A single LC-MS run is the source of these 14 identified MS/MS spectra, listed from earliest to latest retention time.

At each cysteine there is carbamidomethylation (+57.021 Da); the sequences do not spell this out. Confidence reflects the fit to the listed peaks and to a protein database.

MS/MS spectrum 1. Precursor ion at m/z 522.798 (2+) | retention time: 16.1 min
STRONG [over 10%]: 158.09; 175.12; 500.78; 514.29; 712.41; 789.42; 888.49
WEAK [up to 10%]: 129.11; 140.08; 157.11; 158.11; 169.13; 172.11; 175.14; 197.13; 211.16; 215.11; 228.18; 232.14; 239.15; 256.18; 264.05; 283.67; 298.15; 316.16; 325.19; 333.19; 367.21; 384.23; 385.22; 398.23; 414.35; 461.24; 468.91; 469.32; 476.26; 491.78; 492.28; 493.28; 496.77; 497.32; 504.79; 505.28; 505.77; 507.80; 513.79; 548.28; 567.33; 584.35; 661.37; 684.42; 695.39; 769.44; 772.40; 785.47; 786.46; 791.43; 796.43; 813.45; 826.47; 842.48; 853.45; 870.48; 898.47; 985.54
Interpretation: RVQLSQTGR
Reliability: 99%
Mods: none; Intensity explained: 79%; Bond coverage: 8 of 8
Peak assignments:
mz,ion
129.11,a1
157.11,y1-H2O
158.09,y1-NH3
175.12,y1
215.11,y2-NH3
228.18,a2
232.14,y2
239.15,b2-NH3
256.18,b2
283.67,b5-H2O²⁺
316.16,y3-NH3
333.19,y3
367.21,b3-NH3
384.23,b3
398.23,b7-H2O²⁺
461.24,y4
469.32,a4
497.32,b4
513.79,prec-H2O²⁺
514.29,prec-NH3²⁺
548.28,y5
567.33,b5-NH3
584.35,b5
661.37,y6
684.42,a6
695.39,b6-NH3
712.41,b6
772.40,y7-NH3
785.47,a7
789.42,y7
796.43,b7-NH3
813.45,b7
842.48,a8
853.45,b8-NH3
870.48,b8
888.49,y8

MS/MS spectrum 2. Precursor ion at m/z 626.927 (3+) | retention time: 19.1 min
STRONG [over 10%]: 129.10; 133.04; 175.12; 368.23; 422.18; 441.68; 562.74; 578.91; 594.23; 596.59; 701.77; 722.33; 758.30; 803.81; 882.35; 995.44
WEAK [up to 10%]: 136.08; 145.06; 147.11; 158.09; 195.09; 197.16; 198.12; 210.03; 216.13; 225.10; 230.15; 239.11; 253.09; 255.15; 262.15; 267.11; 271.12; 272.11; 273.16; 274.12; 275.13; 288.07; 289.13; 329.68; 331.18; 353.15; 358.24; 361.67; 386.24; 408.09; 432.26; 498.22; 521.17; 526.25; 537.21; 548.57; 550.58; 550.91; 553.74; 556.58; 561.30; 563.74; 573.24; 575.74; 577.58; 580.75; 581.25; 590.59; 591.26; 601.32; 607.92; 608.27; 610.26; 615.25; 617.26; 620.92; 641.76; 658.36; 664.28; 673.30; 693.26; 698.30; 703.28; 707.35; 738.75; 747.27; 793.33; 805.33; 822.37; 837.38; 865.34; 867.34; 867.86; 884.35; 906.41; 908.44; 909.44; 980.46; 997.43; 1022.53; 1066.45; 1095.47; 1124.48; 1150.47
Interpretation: [-17.0265]-QWHMRCLKCCECK
Reliability: 90%
Mods: cyclisation to pyroglutamate on the N-terminus; Intensity explained: 34%; Bond coverage: 4 of 12
Peak assignments:
mz,ion
129.10,y1-H2O
133.04,Imm-C(cam)
147.11,y1
289.13,y2-H2O
353.15,b5-NH3²⁺
361.67,b5²⁺
441.68,b6²⁺
498.22,b7²⁺
620.92,prec-H2O³⁺
722.33,b5
865.34,b6-NH3
882.35,b6
884.35,y6
995.44,b7
997.43,y7

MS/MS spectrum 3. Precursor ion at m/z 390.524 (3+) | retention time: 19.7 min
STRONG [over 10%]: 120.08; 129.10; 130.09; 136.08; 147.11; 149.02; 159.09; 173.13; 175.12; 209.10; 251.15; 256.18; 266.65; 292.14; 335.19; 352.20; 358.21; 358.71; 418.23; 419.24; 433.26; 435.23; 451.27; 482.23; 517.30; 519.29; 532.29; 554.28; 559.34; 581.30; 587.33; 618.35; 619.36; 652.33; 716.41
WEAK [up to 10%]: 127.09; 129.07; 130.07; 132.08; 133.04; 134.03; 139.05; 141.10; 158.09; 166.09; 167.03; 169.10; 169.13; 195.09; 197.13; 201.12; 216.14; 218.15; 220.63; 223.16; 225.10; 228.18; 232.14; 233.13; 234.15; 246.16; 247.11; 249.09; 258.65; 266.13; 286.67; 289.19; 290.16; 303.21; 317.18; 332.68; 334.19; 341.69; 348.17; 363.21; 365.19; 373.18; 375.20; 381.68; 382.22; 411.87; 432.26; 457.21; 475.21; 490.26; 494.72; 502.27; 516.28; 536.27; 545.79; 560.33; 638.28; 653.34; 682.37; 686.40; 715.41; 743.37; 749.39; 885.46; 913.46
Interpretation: KSDGSYPPYR
Reliability: 99%
Mods: none; Intensity explained: 17%; Bond coverage: 6 of 9
Peak assignments:
mz,ion
136.08,Imm-Y
158.09,y1-NH3
166.09,b3²⁺
175.12,y1
216.14,b2
266.65,y4²⁺
435.23,y3
457.21,b5-H2O
475.21,b5
532.29,y4
638.28,b6

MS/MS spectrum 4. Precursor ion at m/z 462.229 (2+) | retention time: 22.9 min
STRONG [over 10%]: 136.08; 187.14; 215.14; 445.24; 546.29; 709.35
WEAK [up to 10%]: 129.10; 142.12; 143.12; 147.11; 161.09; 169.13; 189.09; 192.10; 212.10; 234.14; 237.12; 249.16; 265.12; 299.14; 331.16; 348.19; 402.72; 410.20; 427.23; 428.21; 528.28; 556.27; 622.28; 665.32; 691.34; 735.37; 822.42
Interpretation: TSLEQSMK
Reliability: 90%
Mods: none; Intensity explained: 5%; Bond coverage: 3 of 7
Peak assignments:
mz,ion
129.10,y1-H2O
147.11,y1
161.09,a2
189.09,b2
622.28,y5
735.37,y6
Probably mixed in: TLYTPNSK (2+), giving b2 215.14, y2 234.14, y3 348.19, y4 445.24, y5 546.29, y6 709.35

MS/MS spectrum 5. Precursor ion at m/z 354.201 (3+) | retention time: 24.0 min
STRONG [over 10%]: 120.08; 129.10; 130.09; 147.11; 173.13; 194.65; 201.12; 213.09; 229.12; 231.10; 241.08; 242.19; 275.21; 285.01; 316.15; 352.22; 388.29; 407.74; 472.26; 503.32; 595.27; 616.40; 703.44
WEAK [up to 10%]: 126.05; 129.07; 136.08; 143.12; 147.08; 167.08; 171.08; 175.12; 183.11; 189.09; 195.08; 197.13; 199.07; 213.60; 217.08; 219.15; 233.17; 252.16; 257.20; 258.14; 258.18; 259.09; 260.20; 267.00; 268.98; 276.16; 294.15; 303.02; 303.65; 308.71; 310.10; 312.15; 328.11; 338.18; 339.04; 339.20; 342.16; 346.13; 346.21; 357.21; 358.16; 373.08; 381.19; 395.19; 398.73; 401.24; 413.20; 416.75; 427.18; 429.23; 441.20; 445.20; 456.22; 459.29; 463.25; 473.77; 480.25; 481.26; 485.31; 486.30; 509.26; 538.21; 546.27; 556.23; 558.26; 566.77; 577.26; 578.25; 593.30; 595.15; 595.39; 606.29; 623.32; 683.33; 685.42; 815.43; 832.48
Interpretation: VEESLDLKK
Reliability: 99%
Mods: none; Intensity explained: 50%; Bond coverage: 8 of 8
Peak assignments:
mz,ion
129.10,y1-H2O
130.09,y1-NH3
147.11,y1
194.65,y3²⁺
201.12,a2
229.12,b2
252.16,y4²⁺
257.20,y2-H2O
258.18,y2-NH3
275.21,y2
308.71,y5²⁺
316.15,internal SLD
328.11,internal EES-H2O
346.13,internal EES
352.22,y6²⁺
357.21,internal DLK
358.16,b3
388.29,y3
407.74,y7-H2O²⁺
416.75,y7²⁺
427.18,b4-H2O
429.23,internal SLDL
445.20,b4
472.26,y8-H2O²⁺
481.26,y8²⁺
485.31,y4-H2O
503.32,y4
616.40,y5
685.42,y6-H2O
703.44,y6
832.48,y7

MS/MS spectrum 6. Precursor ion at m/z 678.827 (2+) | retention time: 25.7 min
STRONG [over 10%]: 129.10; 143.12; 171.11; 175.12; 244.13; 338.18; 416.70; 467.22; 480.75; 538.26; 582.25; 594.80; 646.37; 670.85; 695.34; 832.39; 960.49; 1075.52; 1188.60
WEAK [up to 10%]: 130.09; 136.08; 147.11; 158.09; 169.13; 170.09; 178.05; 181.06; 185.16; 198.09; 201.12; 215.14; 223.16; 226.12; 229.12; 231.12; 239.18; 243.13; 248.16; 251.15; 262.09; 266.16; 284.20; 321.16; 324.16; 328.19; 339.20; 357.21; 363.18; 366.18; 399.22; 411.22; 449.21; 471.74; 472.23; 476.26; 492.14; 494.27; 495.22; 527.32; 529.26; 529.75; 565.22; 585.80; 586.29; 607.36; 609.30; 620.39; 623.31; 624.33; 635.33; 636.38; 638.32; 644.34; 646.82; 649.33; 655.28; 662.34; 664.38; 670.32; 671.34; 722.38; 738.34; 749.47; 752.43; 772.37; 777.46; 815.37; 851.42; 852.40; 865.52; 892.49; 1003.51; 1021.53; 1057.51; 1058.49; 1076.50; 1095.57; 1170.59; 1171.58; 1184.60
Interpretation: NM[+15.9949]DDIKNVYTK
Reliability: 90%
Mods: oxidation on M2; Intensity explained: 8%; Bond coverage: 7 of 10
Peak assignments:
mz,ion
129.10,y1-H2O
130.09,y1-NH3
136.08,Imm-Y
147.11,y1
198.09,b2-CH4SO
248.16,y2
262.09,b2
411.22,y3
492.14,b4
624.33,y5
646.82,prec-CH4SO²⁺
670.32,prec-NH3²⁺
752.43,y6
865.52,y7
1095.57,y9

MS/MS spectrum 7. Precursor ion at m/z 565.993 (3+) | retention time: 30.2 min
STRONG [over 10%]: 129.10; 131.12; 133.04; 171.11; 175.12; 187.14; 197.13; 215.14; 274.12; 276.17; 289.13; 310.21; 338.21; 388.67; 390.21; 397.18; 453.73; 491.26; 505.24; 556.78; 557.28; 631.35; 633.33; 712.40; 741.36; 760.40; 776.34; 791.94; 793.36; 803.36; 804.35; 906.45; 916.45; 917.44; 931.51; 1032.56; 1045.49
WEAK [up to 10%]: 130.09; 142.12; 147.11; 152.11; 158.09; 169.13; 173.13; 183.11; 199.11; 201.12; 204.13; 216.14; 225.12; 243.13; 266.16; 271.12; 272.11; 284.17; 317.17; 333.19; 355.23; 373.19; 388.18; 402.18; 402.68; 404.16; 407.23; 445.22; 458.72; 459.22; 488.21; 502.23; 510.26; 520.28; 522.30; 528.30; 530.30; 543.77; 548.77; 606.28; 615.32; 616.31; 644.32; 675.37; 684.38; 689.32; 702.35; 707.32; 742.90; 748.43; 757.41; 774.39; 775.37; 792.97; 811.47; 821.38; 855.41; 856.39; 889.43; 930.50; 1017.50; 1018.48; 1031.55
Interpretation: LSKEEGLKVSEVLHK
Reliability: 90%
Mods: none; Intensity explained: 12%; Bond coverage: 9 of 14
Peak assignments:
mz,ion
129.10,y1-H2O
130.09,y1-NH3
147.11,y1
173.13,a2
183.11,b2-H2O
201.12,b2
266.16,y2-H2O
284.17,y2
528.30,y14³⁺
644.32,b6
675.37,y12-H2O²⁺
684.38,y12²⁺
712.40,y6
748.43,y13²⁺
757.41,b7
791.94,y14²⁺
811.47,y7

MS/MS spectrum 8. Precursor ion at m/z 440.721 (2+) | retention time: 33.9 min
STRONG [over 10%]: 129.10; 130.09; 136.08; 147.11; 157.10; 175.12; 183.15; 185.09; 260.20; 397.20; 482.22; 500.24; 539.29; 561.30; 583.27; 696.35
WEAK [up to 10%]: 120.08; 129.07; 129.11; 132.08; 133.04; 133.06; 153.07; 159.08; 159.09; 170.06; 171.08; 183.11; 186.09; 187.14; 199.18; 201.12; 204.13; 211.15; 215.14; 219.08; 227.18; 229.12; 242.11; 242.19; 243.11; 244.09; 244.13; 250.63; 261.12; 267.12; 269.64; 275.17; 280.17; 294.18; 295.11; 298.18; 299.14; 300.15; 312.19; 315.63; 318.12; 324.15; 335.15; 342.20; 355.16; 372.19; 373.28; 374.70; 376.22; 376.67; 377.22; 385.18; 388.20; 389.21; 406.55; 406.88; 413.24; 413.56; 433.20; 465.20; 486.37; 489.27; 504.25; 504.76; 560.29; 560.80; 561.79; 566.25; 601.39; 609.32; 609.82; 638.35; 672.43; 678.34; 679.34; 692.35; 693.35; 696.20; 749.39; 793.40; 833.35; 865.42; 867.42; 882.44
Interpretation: SPITFCR
Reliability: 99%
Mods: only the fixed ones; Intensity explained: 48%; Bond coverage: 6 of 6
Peak assignments:
mz,ion
120.08,Imm-F
129.11,Imm-R
133.04,Imm-C(cam)
157.10,a2
175.12,y1
183.15,internal PI-CO
185.09,b2
187.14,internal IT-CO
211.15,internal PI
215.14,internal IT
280.17,b3-H2O
298.18,b3
318.12,y2-NH3
335.15,y2
388.20,y6-H2O²⁺
397.20,y6²⁺
465.20,y3-NH3
482.22,y3
583.27,y4
678.34,y5-H2O
696.35,y5
793.40,y6
Probably mixed in: KDQQM[+15.9949]ADLILK (3+), giving y1 147.11, b2 244.13, y2 260.20, b3 372.19, y3 373.28, y4 486.37, b4 500.24, y5 601.39, y6 672.43, b7 833.35

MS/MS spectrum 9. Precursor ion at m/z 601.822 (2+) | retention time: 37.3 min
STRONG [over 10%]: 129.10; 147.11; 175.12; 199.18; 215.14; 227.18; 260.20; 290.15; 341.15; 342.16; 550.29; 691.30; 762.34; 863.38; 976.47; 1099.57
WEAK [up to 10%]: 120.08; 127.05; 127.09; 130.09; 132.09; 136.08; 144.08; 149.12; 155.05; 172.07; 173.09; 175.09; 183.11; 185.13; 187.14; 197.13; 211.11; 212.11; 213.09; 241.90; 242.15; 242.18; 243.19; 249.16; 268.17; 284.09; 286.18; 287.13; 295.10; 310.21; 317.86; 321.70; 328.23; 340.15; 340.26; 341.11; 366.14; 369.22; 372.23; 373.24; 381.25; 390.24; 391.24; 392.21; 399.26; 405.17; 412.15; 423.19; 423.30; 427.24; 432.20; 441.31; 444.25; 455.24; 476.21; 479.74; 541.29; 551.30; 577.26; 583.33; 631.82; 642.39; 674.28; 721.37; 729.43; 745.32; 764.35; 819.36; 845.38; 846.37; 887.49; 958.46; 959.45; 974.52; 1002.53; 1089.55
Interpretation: LIITANTADDR
Reliability: 99%
Mods: none; Intensity explained: 66%; Bond coverage: 10 of 10
Peak assignments:
mz,ion
173.09,internal TA
175.12,y1
187.14,internal IT-CO
197.13,internal IT-H2O
199.18,a2
215.14,internal IT
227.18,b2
268.17,internal ITA-H2O
286.18,internal ITA
287.13,internal TAN
290.15,y2
310.21,internal IIT-H2O
328.23,internal IIT
340.26,b3
399.26,internal IITA
405.17,y3
423.19,y8-H2O²⁺
423.30,b4-H2O
432.20,y8²⁺
441.31,b4
476.21,y4
479.74,y9-H2O²⁺
577.26,y5
691.30,y6
745.32,y7-NH3
762.34,y7
845.38,y8-H2O
846.37,y8-NH3
863.38,y8
958.46,y9-H2O
959.45,y9-NH3
976.47,y9
1089.55,y10
Probably mixed in: GNEGALYPDGTSPELKR (3+), giving b2 172.07, y5 642.39, y6 729.43, y8 887.49, y9 1002.53, y10 1099.57

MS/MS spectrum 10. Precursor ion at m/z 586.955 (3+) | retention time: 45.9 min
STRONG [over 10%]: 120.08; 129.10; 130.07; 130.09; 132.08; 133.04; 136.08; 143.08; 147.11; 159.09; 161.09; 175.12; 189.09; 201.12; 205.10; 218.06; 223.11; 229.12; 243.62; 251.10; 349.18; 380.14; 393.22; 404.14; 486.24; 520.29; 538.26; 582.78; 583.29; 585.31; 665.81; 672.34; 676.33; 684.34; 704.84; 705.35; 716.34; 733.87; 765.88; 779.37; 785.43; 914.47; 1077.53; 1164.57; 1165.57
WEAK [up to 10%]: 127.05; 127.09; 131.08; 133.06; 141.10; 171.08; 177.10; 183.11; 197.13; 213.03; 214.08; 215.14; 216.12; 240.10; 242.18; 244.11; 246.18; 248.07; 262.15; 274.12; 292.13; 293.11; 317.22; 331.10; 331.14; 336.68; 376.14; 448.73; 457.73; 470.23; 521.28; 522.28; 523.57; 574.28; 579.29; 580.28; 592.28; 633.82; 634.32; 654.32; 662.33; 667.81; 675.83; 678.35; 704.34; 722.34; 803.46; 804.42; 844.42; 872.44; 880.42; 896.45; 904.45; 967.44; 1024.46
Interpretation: DLVTM[+15.9949]QNHVICDAVK
Reliability: 99%
Mods: oxidation on M5; Intensity explained: 31%; Bond coverage: 10 of 14
Peak assignments:
mz,ion
129.10,y1-H2O
130.09,y1-NH3
133.04,Imm-C(cam)
147.11,y1
201.12,a2
229.12,b2
246.18,y2
317.22,y3
574.28,y5-H2O
583.29,y10-H2O²⁺
592.28,y5
633.82,y11-CH4SO²⁺
634.32,y11-CH4SO²⁺+i
665.81,y11²⁺
676.33,a6
684.34,y12-CH4SO²⁺
704.34,b6
705.35,y6
716.34,y12²⁺
733.87,y13-CH4SO²⁺
765.88,y13²⁺
804.42,y7
1165.57,y10-H2O

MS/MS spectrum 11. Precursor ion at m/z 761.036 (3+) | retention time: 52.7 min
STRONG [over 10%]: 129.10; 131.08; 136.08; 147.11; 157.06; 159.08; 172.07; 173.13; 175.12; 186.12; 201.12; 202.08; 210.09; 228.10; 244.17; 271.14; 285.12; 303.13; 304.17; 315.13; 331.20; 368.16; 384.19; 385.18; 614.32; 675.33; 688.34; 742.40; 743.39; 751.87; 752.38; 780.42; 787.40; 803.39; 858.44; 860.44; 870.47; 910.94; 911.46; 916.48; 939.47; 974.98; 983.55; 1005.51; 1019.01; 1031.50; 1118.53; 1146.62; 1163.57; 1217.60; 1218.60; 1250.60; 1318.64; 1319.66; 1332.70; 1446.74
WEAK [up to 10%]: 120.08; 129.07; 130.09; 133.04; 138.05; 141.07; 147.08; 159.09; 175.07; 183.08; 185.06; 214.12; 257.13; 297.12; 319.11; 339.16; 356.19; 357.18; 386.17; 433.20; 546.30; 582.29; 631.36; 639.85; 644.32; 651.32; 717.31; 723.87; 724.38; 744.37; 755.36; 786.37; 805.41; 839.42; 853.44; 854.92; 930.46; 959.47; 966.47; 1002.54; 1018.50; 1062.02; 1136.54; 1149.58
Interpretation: ASSSAGTCLNWYLQKPGESPK
Reliability: 99%
Mods: only the fixed ones; Intensity explained: 41%; Bond coverage: 17 of 20
Peak assignments:
mz,ion
129.10,y1-H2O
130.09,y1-NH3
131.08,a2
133.04,Imm-C(cam)
136.08,Imm-Y
141.07,b2-H2O
147.11,y1
159.08,b2
159.09,Imm-W
228.10,b3-H2O
244.17,y2
303.13,internal SSAG
315.13,b4-H2O
319.11,internal GTC
331.20,y3
386.17,b5-H2O
614.32,y6
723.87,y12²⁺
724.38,y12²⁺+i
742.40,y7
755.36,prec-NH3³⁺
780.42,y13²⁺
853.44,y8-NH3
860.44,y14²⁺
870.47,y8
910.94,y15²⁺
930.46,y16-H2O²⁺
939.47,y16²⁺
966.47,y17-NH3²⁺
974.98,y17²⁺
983.55,y9
1018.50,y18²⁺
1019.01,y18²⁺+i
1062.02,y19²⁺
1146.62,y10
1332.70,y11
1446.74,y12

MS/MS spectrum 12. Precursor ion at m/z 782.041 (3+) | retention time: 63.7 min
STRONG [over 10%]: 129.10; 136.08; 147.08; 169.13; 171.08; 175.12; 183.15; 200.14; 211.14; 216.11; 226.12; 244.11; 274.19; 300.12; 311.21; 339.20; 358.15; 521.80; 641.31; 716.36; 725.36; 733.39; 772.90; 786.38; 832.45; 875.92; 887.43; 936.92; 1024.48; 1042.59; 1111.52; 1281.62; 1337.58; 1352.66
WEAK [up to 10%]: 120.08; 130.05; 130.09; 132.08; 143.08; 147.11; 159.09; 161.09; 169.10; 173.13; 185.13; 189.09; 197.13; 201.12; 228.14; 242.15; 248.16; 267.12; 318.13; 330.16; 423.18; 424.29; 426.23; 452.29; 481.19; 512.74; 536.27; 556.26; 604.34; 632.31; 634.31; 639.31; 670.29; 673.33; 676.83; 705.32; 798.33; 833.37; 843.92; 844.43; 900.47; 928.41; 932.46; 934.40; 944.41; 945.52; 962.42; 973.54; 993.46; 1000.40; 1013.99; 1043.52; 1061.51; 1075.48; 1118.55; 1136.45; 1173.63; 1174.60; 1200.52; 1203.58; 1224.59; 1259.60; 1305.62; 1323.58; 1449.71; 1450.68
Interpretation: STEYLGELKTM[+15.9949]LEQNSDDVR
Reliability: 99%
Mods: oxidation on M11; Intensity explained: 17%; Bond coverage: 10 of 19
Peak assignments:
mz,ion
136.08,Imm-Y
161.09,a2
171.08,b2-H2O
175.12,y1
189.09,b2
244.11,y4-NH3²⁺
274.19,y2
300.12,b3-H2O
318.13,b3
481.19,b4
705.32,y6
833.37,y7
843.92,y15-CH4SO²⁺
875.92,y15²⁺
932.46,y16²⁺
944.41,y8-H2O
962.42,y8
1013.99,y17²⁺
1323.58,y11

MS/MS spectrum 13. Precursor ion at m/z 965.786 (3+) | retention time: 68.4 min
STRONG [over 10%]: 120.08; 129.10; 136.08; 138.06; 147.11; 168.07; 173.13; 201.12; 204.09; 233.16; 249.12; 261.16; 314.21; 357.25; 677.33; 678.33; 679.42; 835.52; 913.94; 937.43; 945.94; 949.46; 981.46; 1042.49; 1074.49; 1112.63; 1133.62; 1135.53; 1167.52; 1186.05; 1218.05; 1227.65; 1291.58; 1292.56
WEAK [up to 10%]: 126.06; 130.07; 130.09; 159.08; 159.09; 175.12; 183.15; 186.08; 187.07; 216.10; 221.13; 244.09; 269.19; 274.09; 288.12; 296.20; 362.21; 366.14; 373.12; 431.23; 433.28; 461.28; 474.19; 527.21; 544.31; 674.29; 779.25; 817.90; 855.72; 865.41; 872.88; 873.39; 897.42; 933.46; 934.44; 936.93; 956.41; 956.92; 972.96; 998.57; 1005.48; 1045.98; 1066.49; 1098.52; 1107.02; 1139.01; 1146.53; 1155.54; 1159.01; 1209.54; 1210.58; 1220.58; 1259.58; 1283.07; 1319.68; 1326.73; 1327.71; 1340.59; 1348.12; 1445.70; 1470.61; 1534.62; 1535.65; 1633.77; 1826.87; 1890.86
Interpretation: SLLFTGEGEAPCCM[+15.9949]VDNYRPPQPLK
Reliability: 99%
Mods: oxidation on M14; Intensity explained: 74%; Bond coverage: 19 of 24
Peak assignments:
mz,ion
120.08,Imm-F
129.10,y1-H2O
130.09,y1-NH3
136.08,Imm-Y
147.11,y1
159.08,internal TG
173.13,a2
187.07,internal GE
201.12,b2
221.13,internal FT-CO
233.16,internal LF-CO
244.09,internal GEG
249.12,internal FT
261.16,internal LF
296.20,b3-H2O
314.21,b3
357.25,y3
362.21,internal LFT
433.28,a4
461.28,b4
544.31,b5-H2O
679.42,y6
779.25,internal PCCM[+15.9949]VD
835.52,y7
865.41,y14-CH4SO²⁺
897.42,y14²⁺
913.94,y15-CH4SO²⁺
934.44,b9
936.93,y15-H2O²⁺
937.43,y15-NH3²⁺
945.94,y15²⁺
949.46,y16-CH4SO²⁺
972.96,y16-NH3²⁺
981.46,y16²⁺
998.57,y8
1005.48,b10
1042.49,y18-CH4SO²⁺
1045.98,y17²⁺
1074.49,y18²⁺
1107.02,y19-CH4SO²⁺
1112.63,y9
1139.01,y19²⁺
1159.01,y20-NH3²⁺
1167.52,y20²⁺
1186.05,y21-CH4SO²⁺
1209.54,y21-NH3²⁺
1218.05,y21²⁺
1227.65,y10
1259.58,y22-CH4SO²⁺
1283.07,y22-NH3²⁺
1291.58,y22²⁺
1326.73,y11
1348.12,y23²⁺
1633.77,y13
1826.87,y15-CH4SO
1890.86,y15

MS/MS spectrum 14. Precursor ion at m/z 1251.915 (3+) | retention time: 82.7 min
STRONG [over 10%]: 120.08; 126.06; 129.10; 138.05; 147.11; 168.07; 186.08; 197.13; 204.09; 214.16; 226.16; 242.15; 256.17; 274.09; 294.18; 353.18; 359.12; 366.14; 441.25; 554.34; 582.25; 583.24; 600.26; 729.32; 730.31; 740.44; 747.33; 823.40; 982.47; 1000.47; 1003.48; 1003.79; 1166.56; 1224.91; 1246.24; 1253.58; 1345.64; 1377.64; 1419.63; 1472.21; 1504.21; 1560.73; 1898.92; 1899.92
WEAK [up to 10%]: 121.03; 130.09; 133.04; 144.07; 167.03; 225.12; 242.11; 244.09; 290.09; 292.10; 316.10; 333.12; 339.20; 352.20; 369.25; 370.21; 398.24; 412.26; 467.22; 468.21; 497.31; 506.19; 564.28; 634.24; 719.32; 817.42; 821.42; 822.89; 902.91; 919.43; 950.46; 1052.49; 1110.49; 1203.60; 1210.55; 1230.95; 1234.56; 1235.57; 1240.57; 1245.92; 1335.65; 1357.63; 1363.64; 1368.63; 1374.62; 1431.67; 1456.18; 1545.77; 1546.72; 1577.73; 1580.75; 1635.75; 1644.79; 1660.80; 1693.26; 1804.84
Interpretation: QIQDDFPGVPTHLDSAVECPKGECM[+15.9949]ADSVLFFK
Reliability: 90%
Mods: oxidation on M25; Intensity explained: 47%; Bond coverage: 15 of 32
Peak assignments:
mz,ion
120.08,Imm-F
129.10,y1-H2O
130.09,y1-NH3
133.04,Imm-C(cam)
147.11,y1
214.16,a2
225.12,b2-NH3
242.15,b2
294.18,y2
352.20,b3-H2O
353.18,b3-NH3
359.12,internal QDD
370.21,b3
441.25,y3
467.22,b4-H2O
468.21,b4-NH3
506.19,internal QDDF
554.34,y4
564.28,internal PTHLD
582.25,b5-H2O
583.24,b5-NH3
600.26,b5
729.32,b6-H2O
730.31,b6-NH3
740.44,y6
747.33,b6
822.89,y14²⁺
823.40,y14²⁺+i
902.91,y15²⁺
982.47,b9-H2O
1000.47,b9
1052.49,y18²⁺
1245.92,prec-H2O³⁺
1246.24,prec-NH3³⁺
1335.65,b12
1345.64,y24-CH4SO²⁺
1368.63,y24-H2O²⁺
1377.64,y24²⁺
1419.63,y12
1431.67,b13-NH3
1472.21,y27-CH4SO²⁺
1504.21,y27²⁺
1546.72,b14-NH3
1577.73,y28²⁺
1644.79,y14
1804.84,y15

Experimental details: The sample was prepared from Dicentrarchus labrax. Serum proteins run briefly into SDS-PAGE, excised as a single band, trypsin digested; peptides separated by reverse-phase nanoLC (Vanquish Neo) and analysed label-free on an Orbitrap Exploris 480. Recorded for this sample: material: blood serum. The digesting enzyme was trypsin. For these measurements the instrument was Orbitrap Exploris 480.